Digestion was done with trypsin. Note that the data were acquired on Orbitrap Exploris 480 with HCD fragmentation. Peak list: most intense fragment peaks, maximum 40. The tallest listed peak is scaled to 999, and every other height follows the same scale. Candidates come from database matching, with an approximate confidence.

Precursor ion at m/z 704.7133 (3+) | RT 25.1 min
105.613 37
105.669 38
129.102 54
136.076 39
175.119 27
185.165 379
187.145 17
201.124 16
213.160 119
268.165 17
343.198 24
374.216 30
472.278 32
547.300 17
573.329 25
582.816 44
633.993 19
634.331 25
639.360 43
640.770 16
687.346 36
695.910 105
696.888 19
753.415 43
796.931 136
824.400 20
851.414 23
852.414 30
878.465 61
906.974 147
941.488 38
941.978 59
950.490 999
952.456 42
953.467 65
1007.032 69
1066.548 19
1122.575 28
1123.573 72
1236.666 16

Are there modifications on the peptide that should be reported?
The answer is no.

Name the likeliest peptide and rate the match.
VISGYSDLIAIRHPSEGAAR
How sure: 99%

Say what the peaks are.
950.490: y18++; 185.165: a2; 906.974: y17++; 796.931: y15++; 213.160: b2; 1007.032: y19++; 878.465: y16++; 941.978: y18-NH3++; 582.816: y11++; 753.415: y14++; 639.360: y12++; 136.076: immonium Y; 941.488: y18-H2O++; 687.346: y7; 374.216: y4; 175.119: y1; 634.331: y18+++ isotope; 824.400: y8; 633.993: y18+++; 547.300: y10++; 201.124: int(IS)
Looks chimeric with: ATIGLTYDTPVEK/2 at m/z 704.37, with 343.198: b4; 472.278: y4; 573.329: y5; 851.414: y7; 1122.575: y10